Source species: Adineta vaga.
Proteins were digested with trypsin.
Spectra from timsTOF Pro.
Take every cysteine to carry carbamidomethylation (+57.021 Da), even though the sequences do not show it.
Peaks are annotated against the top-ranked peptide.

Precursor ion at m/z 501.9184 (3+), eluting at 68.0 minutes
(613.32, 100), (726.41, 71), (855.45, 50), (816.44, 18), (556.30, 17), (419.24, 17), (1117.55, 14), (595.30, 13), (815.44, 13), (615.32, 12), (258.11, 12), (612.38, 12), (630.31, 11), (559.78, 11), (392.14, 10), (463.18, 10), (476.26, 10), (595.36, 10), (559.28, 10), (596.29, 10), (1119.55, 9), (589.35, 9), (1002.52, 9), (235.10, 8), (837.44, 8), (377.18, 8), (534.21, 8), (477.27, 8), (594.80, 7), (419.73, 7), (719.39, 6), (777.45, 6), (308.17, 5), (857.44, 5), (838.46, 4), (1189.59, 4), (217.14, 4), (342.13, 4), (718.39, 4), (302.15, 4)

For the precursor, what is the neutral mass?
A neutral mass of 1502.733 Da follows from (m/z − 1.00728) × 3.

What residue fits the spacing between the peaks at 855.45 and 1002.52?
The residue matching the gap of 147.07 is phenylalanine (F), residue mass 147.07.

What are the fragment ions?
419.24 y3, 556.30 y4, 613.32 y5, 726.41 y6, 855.45 y7, 1002.52 y8, 1117.55 y9, 559.28 y9 2+, 594.80 y10 2+, 630.31 y11 2+, 596.29 y5-NH3, 837.44 y7-H2O, 217.14 a2, 258.11 internal-AAD, 308.17 internal-IGH, 392.14 internal-DFE, 463.18 internal-ADFE, 559.78 y9 2+ isotope

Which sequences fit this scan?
{"MLAADFEIGHMLR": "confident, 99%"}

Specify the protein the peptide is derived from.
Nucleosome assembly protein 1-like 1 (EDS130_LOCUS14280, A0A814G1V0, Adineta ricciae), residues 291 to 303 (shared; other genes: 6).